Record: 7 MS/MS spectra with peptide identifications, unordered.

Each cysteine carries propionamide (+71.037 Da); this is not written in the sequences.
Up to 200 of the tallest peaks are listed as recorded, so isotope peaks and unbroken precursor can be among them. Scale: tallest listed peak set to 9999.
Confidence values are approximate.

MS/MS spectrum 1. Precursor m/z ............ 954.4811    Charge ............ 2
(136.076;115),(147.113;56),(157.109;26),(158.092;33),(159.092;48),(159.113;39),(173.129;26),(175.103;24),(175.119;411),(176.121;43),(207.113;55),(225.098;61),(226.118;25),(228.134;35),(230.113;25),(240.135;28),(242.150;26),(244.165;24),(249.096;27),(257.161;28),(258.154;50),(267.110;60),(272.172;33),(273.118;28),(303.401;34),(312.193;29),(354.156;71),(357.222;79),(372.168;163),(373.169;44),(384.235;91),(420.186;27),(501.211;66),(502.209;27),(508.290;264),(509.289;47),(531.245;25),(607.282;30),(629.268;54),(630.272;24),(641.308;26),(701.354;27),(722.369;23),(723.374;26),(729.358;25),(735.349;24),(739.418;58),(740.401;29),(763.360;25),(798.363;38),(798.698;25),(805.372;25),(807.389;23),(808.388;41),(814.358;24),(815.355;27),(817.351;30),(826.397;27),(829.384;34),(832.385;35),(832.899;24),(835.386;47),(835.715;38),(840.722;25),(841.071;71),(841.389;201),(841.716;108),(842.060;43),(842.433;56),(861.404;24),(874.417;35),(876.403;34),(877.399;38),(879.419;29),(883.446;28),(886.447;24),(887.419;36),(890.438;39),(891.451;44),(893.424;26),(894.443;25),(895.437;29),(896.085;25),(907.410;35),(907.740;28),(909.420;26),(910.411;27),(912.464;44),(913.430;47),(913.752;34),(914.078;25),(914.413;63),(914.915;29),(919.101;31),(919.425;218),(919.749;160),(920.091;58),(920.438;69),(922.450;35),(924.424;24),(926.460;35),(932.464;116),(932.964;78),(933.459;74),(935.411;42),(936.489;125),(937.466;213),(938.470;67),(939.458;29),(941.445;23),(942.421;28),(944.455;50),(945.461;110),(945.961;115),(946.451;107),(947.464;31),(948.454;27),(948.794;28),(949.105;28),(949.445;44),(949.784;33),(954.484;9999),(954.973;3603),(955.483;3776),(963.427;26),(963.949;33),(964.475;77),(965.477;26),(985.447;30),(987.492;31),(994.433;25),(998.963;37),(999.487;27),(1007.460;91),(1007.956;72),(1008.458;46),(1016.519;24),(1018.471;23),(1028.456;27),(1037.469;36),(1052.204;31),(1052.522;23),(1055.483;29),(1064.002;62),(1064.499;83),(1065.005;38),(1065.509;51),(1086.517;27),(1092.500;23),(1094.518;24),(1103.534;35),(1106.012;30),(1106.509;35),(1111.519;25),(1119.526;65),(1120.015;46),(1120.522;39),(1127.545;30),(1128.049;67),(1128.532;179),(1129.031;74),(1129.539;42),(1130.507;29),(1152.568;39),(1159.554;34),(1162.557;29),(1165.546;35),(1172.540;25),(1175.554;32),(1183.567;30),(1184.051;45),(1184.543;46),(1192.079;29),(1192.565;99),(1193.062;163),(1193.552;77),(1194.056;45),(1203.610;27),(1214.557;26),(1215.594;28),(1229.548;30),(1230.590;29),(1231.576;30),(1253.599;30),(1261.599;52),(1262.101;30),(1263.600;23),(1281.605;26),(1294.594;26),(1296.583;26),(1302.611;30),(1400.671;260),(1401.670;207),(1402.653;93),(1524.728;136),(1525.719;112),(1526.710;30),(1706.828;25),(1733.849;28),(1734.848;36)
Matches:
1. VQRPCTSTPMIDSFVR | probable, 90%
Ion assignments:
175.12,y1
508.29,y4
1400.67,b12
1401.67,b12 iso1
1524.73,y13
945.96,prec-H2O++ iso1
1525.72,y13 iso1
945.46,prec-H2O++
384.24,b3
964.48,y8
944.46,b8
509.29,y4 iso1
176.12,y1 iso1
1152.57,y10
1734.85,b15 iso1
832.39,y14-NH3++
926.46,b8-H2O
228.13,b2
158.09,y1-NH3
1253.60,y11
1526.71,y13 iso2
1733.85,b15
257.16,y2-NH3
826.40,b7-NH3
965.48,y8 iso1
157.11,y1-H2O
1172.54,b10
735.35,b13-H2O++

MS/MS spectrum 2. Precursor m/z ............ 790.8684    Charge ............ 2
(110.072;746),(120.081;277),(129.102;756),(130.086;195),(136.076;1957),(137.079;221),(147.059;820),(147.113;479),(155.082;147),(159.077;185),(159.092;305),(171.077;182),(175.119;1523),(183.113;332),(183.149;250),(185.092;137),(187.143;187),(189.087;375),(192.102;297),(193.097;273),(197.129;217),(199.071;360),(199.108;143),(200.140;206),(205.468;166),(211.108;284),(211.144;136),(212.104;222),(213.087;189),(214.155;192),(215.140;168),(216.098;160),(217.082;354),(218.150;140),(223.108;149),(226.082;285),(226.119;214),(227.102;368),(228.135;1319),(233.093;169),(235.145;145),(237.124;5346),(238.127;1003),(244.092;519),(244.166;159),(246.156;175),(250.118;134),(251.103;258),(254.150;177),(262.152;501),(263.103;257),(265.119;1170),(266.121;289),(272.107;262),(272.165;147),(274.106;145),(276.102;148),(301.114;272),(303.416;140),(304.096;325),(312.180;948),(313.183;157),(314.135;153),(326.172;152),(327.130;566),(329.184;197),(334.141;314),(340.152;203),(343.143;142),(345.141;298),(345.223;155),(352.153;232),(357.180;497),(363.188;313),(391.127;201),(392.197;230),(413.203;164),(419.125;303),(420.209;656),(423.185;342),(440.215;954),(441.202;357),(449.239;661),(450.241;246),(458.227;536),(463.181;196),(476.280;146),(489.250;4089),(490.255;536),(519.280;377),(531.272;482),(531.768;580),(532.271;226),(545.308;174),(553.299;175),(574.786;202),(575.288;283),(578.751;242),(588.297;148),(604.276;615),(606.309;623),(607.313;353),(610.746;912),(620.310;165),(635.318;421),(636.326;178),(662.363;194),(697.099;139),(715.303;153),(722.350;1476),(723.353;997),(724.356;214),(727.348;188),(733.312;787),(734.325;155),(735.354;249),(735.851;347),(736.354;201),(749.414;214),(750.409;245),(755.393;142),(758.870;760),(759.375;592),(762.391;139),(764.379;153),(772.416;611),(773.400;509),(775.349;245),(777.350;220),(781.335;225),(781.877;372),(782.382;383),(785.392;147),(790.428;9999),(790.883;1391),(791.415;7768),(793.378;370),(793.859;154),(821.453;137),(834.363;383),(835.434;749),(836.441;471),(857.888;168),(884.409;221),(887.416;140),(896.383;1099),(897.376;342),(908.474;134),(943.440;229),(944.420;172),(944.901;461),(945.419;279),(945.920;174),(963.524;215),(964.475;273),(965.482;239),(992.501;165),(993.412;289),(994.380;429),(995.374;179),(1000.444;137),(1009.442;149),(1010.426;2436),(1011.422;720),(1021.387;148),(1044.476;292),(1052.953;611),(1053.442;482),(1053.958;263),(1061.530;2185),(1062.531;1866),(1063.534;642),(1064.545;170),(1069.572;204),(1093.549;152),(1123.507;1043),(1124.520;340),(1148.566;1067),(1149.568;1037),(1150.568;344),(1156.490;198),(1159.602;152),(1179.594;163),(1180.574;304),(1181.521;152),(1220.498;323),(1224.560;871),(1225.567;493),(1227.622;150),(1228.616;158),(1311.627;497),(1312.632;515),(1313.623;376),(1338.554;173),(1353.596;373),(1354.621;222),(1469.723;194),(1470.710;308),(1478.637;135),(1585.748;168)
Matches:
1. INETINYEDPCAK | secure, 99%
Ion assignments:
489.25,y4
1010.43,y8
136.08,immonium Y
228.14,b2
896.38,y7
1123.51,y9
440.22,b4-H2O
1224.56,y10
733.31,y6
129.10,y1-H2O
1011.42,y8 iso1
604.28,y5
327.13,internal NET-H2O
458.23,b4
490.26,y4 iso1
357.18,b3
1225.57,y10 iso1
147.11,y1
1353.60,y11
441.20,b4-NH3
1124.52,y9 iso1
345.14,internal NET
211.11,b2-NH3
392.20,y3
137.08,immonium Y iso1
200.14,a2
340.15,b3-NH3
329.18,a3
130.09,y1-NH3
553.30,b5-H2O
734.33,y12++
715.30,y6-H2O
343.14,internal PCA
218.15,y2

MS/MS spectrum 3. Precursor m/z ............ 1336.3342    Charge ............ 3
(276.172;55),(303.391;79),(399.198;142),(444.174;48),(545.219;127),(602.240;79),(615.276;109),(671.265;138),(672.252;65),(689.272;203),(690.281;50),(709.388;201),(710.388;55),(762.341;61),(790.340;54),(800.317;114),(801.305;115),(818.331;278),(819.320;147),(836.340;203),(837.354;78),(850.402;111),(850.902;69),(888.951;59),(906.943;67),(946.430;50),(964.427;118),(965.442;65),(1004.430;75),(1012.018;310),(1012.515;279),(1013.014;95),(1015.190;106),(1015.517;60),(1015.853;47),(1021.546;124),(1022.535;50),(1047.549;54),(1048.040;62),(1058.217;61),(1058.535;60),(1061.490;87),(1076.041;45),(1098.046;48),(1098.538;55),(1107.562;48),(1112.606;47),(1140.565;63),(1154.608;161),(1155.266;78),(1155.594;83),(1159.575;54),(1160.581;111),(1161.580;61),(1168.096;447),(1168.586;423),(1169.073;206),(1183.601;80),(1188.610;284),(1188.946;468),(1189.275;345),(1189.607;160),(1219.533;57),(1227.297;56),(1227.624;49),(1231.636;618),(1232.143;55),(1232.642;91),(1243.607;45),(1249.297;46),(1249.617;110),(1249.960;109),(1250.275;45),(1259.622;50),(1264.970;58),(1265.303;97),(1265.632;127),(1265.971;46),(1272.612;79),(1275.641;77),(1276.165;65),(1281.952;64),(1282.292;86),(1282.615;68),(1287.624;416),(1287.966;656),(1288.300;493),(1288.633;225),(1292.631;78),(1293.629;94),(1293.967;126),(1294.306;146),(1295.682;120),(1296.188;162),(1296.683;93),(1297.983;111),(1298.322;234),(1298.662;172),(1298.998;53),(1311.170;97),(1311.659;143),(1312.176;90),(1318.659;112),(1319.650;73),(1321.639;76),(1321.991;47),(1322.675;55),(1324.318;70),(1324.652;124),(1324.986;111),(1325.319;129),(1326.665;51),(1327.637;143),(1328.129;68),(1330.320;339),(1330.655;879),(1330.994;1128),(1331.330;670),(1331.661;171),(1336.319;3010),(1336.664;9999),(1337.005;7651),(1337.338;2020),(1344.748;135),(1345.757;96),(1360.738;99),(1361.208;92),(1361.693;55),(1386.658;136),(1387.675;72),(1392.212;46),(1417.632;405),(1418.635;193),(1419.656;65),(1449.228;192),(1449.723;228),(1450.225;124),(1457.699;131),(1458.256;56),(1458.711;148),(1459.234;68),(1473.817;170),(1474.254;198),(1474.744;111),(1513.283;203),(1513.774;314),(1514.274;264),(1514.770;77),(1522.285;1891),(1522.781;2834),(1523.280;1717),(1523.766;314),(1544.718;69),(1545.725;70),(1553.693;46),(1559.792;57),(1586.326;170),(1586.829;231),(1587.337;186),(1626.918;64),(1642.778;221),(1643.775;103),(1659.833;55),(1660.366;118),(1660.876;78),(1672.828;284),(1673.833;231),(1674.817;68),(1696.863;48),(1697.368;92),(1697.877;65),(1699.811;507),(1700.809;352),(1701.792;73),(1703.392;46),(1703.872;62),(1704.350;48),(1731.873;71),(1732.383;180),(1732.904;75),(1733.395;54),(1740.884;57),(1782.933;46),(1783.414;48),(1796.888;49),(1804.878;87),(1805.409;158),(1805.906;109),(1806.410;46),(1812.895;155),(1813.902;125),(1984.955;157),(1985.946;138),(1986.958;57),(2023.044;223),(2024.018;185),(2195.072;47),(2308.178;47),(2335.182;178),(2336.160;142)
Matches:
1. DVNDTGSFKPPEVASKPSGAPIIGPKPTSQNQFSEHDK | secure, 99%
Ion assignments:
1522.78,y29++ iso1
1522.29,y29++
1523.28,y29++ iso2
1330.99,prec-H2O+++ iso2
1330.66,prec-H2O+++ iso1
1331.33,prec-H2O+++ iso3
1231.64,b25++
1699.81,y15
1168.10,y22++
1417.63,y12
1700.81,y15 iso1
1330.32,prec-H2O+++
1513.77,y29-H2O++ iso1
1012.02,y18++
1672.83,b16
1012.52,y18++ iso1
818.33,b8-H2O
1514.27,y29-H2O++ iso2
1298.32,y37+++ iso1
1586.83,y30++ iso1
1673.83,b16 iso1
2023.04,y18
1642.78,y14
836.34,b8
689.27,b7
1513.28,y29-H2O++
1418.64,y12 iso1
1587.34,y30++ iso2
1732.38,y33++ iso1
2335.18,y22
1298.66,y37+++ iso2
1586.33,y30++
1296.19,b26++ iso1
1154.61,b23++
1984.96,b20
1812.90,y16
1458.71,b14 iso1
819.32,b8-NH3
399.20,y3
671.27,b7-H2O
1985.95,b20 iso1
1386.66,b13
1457.70,b14
1265.63,y36+++ iso2
545.22,b5
1813.90,y16 iso1
1295.68,b26++
964.43,b9
1297.98,y37+++
850.40,y15++
615.28,y5
1643.78,y14 iso1
1311.17,y25++
1265.30,y36+++ iso1
1013.01,y18++ iso2
1296.68,b26++ iso2
1697.37,b33++ iso1
1232.64,b25++ iso2
1804.88,b35++
1061.49,b10
602.24,b6
1275.64,y24++
1514.77,y29-H2O++ iso3
1004.43,y8
1731.87,y33++
1545.73,b15 iso1
1544.72,b15
850.90,y15++ iso1
906.94,y16++
1697.88,b33++ iso2
672.25,b7-NH3
762.34,y6
1264.97,y36+++
1219.53,y10
1986.96,b20 iso2
1232.14,b25++ iso1
1098.54,b22++ iso1
276.17,internal FK
1659.83,y31++
1159.58,y22-NH3++
1047.55,y19++
1299.00,y37+++ iso3
946.43,b9-H2O
690.28,b7 iso1
1696.86,b33++
1098.05,b22++
444.17,b4
2195.07,b22
2308.18,b23
1703.39,y32++
1265.97,y36+++ iso3
1076.04,y20++

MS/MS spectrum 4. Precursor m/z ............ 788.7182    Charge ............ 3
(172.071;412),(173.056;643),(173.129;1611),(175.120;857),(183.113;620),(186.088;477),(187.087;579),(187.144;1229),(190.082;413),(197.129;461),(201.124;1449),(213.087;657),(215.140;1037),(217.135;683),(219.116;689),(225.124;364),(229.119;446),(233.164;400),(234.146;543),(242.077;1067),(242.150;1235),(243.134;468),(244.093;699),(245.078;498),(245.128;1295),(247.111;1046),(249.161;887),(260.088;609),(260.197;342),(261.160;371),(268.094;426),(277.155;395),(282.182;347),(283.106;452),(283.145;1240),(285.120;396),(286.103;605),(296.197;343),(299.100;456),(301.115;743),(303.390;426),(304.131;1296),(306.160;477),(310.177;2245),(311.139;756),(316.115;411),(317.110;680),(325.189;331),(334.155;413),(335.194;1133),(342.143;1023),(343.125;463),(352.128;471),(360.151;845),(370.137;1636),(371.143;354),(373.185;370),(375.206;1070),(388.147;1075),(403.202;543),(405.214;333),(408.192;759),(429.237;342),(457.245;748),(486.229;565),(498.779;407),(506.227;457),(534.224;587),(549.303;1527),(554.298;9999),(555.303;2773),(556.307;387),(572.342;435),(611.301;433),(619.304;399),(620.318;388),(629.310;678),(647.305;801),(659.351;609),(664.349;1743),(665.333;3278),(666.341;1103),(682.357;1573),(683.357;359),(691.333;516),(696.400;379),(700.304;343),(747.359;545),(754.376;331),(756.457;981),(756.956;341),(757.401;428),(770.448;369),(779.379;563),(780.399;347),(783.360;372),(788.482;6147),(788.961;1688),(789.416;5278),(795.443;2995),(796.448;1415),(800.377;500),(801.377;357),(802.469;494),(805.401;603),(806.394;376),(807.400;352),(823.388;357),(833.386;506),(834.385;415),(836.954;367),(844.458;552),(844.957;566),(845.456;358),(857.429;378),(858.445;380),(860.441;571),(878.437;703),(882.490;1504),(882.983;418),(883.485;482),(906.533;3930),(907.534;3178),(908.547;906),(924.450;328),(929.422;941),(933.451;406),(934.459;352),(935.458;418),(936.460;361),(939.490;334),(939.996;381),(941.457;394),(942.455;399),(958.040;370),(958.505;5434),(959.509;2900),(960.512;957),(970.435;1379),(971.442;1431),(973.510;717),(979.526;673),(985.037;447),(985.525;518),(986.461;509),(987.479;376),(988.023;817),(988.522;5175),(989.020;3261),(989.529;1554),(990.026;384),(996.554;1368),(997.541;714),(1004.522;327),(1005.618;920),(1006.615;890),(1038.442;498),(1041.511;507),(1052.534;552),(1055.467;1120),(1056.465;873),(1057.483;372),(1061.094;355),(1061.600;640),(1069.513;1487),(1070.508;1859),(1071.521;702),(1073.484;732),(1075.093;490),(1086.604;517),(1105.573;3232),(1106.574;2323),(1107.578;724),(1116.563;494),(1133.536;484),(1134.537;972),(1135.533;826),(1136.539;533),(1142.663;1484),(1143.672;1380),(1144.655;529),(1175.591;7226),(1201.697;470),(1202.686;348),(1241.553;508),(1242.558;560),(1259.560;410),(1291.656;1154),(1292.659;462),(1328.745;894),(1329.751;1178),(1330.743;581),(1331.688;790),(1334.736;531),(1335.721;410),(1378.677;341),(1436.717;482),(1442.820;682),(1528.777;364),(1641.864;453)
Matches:
1. VTLDEAGNEGSWFYIQPFYK | secure, 99%
Ion assignments:
554.30,y4
958.51,y7
665.33,y5-NH3
1105.57,y8
795.44,y6
959.51,y7 iso1
555.30,y4 iso1
1106.57,y8 iso1
310.18,y2
173.13,a2
682.36,y5
201.12,b2
796.45,y6 iso1
1291.66,y9
1055.47,b11-H2O
666.34,y5-NH3 iso1
388.15,internal NEGS
960.51,y7 iso2
929.42,b9
1056.47,b11-H2O iso1
408.19,internal PFY
457.25,y3
301.12,internal GNE
1073.48,b11
1107.58,y8 iso2
629.31,b6
183.11,b2-H2O
1242.56,b12-H2O iso1
1241.55,b12-H2O
800.38,b8
1292.66,y9 iso1
283.11,internal GNE-H2O
611.30,b6-H2O
316.12,internal DEA
1259.56,b12
556.31,y4 iso2
783.36,b8-NH3
373.19,internal QPF
683.36,y5 iso1
801.38,b8 iso1
296.20,b3-H2O
429.24,b4
1378.68,y10
405.21,internal YIQ

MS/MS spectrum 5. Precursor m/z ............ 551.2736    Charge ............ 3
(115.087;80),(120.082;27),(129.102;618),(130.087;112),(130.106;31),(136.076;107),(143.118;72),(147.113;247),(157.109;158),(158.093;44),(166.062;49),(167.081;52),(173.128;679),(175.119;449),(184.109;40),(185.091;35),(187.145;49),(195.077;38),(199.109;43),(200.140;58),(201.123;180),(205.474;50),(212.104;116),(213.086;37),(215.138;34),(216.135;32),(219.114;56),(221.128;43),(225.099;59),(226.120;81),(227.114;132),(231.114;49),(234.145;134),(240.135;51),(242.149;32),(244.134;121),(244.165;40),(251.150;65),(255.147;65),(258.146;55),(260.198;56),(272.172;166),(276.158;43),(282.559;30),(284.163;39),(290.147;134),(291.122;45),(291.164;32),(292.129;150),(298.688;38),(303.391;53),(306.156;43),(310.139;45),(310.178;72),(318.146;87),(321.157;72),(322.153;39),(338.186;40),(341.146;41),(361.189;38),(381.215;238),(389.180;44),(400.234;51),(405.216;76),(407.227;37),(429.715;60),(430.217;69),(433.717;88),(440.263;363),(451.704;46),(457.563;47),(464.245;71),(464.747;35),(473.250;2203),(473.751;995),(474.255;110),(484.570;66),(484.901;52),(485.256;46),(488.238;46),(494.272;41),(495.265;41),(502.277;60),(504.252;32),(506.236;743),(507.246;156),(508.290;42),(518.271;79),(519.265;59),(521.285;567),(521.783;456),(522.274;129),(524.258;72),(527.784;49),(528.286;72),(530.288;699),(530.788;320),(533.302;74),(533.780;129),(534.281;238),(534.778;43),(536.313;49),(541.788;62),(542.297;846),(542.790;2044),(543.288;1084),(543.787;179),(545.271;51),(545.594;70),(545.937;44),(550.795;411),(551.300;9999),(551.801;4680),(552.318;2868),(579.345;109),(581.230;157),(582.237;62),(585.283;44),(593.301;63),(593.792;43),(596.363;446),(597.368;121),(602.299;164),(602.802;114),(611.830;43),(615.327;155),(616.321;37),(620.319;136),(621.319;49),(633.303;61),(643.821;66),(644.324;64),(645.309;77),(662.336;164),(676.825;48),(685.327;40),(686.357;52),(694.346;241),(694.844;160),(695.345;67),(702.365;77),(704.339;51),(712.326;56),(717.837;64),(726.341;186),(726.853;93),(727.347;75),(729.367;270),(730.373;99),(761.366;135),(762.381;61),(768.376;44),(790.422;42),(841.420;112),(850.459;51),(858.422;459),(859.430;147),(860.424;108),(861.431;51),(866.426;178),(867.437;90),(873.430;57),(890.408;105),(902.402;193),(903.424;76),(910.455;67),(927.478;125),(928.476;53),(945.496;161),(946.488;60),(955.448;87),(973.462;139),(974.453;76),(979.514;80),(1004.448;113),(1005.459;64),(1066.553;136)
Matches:
1. SLTM(+15.99)HSIHNSQQPR | secure, 99%
Ion assignments:
173.13,a2
175.12,y1
729.37,y6
694.35,y12-CH4SO++
726.34,y12++
201.12,b2
866.43,y7
272.17,y2
602.30,y10++
694.84,y12-CH4SO++ iso1
157.11,y1-H2O
615.33,y5
1066.55,y9
533.78,y9++
602.80,y10++ iso1
730.37,y6 iso1
867.44,y7 iso1
433.72,y7++
979.51,y8
528.29,y4
545.59,prec-NH3+++
695.35,y12-CH4SO++ iso2
484.57,y12+++
255.15,y2-NH3
717.84,y12-NH3++
593.30,y10-H2O++
712.33,y6-NH3
484.90,y12+++ iso1
545.27,prec-H2O+++
400.23,y3
158.09,y1-NH3
768.38,b7-H2O
593.79,y10-NH3++
284.16,b3-H2O

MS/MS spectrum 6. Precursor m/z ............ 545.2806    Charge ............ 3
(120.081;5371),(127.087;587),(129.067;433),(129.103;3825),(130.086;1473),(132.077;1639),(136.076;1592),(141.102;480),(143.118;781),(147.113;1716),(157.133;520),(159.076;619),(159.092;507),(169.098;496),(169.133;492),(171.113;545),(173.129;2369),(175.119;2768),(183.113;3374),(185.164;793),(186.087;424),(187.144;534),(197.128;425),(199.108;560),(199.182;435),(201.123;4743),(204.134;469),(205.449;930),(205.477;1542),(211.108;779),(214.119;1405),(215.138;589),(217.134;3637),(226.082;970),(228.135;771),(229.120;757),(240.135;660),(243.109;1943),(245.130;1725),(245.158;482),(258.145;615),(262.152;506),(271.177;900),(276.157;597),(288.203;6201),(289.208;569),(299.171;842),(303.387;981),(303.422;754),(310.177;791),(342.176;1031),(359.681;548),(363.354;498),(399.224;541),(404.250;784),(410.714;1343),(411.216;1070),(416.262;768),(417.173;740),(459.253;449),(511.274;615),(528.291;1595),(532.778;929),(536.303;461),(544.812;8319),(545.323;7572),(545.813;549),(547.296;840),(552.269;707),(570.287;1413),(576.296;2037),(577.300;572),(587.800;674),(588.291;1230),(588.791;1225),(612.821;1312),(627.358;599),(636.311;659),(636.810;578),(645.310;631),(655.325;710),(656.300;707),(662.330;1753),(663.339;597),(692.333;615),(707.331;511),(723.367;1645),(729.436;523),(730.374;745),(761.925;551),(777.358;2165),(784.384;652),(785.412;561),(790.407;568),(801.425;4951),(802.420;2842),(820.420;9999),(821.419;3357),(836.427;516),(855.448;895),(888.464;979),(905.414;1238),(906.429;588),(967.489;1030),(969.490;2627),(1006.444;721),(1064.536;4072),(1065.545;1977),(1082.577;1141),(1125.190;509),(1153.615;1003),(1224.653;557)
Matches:
1. EVVNQPFPFGDKEK | secure, 99%
Ion assignments:
820.42,y7
120.08,immonium F
201.12,a2
1064.54,y9
129.10,y1-H2O
821.42,y7 iso1
576.30,y5
1065.55,y9 iso1
147.11,y1
723.37,y6
130.09,y1-NH3
570.29,b5
410.71,y7++
588.29,y10-NH3++
588.79,y10-NH3++ iso1
411.22,y7++ iso1
342.18,internal VNQ
967.49,y8
532.78,y9++
310.18,b3-H2O
404.25,y3
211.11,b2-H2O
229.12,b2
552.27,b5-H2O
587.80,y10-H2O++
645.31,y11-NH3++
258.15,y2-H2O
276.16,y2
577.30,y5 iso1

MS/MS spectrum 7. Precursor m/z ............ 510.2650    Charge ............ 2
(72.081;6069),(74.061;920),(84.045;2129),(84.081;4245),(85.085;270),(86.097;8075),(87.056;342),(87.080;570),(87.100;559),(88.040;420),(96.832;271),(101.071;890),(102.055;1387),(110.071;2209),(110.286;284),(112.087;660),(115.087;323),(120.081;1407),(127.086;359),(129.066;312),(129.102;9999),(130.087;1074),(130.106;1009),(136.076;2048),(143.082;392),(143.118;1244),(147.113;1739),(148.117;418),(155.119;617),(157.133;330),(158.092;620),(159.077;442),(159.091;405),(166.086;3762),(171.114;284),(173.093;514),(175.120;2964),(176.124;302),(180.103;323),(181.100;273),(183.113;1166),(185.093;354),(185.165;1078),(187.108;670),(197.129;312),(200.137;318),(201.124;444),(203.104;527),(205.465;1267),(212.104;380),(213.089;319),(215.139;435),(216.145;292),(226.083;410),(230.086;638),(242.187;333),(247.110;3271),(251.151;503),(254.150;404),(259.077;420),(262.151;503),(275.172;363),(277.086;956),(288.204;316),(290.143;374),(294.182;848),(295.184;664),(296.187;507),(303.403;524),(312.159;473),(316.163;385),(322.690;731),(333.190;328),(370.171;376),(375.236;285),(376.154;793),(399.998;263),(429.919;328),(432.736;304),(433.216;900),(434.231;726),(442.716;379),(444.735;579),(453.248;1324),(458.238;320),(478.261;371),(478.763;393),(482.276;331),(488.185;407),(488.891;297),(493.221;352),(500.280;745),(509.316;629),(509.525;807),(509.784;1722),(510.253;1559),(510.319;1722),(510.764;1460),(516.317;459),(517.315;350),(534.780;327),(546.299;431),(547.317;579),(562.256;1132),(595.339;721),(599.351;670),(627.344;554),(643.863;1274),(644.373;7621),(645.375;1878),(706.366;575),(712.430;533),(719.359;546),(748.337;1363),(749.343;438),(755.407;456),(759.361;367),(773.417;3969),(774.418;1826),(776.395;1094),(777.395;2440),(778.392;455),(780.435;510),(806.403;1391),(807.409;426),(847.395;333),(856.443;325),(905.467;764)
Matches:
1. VM(+15.99)EPLTASR | secure, 99%
Ion assignments:
86.10,immonium L/I
644.37,y6
72.08,immonium V
773.42,y7
247.11,b2
175.12,y1
84.05,immonium E-H2O
645.38,y6 iso1
774.42,y7 iso1
102.06,immonium E
183.11,b2-CH4SO
74.06,immonium T
376.15,b3
322.69,y6++
434.23,y4
112.09,immonium R-NH3
158.09,y1-NH3
547.32,y5
87.10,immonium L/I iso1
627.34,y6-NH3
262.15,y2
755.41,y7-H2O
478.76,prec-CH4SO++ iso1
316.16,y3-NH3
478.26,prec-CH4SO++
333.19,y3
176.12,y1 iso1

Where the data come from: The sample originates from Homo sapiens. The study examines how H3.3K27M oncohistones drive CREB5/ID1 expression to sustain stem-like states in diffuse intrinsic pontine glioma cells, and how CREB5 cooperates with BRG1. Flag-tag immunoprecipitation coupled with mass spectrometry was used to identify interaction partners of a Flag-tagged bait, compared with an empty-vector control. The sample: material: anti-Flag immunoprecipitate from whole-cell lysate; extract: Flag affinity pull-down, SDS-PAGE gel bands. The sample was digested using trypsin. Acquisition details: instrument Q Exactive HF, fragmentation HCD.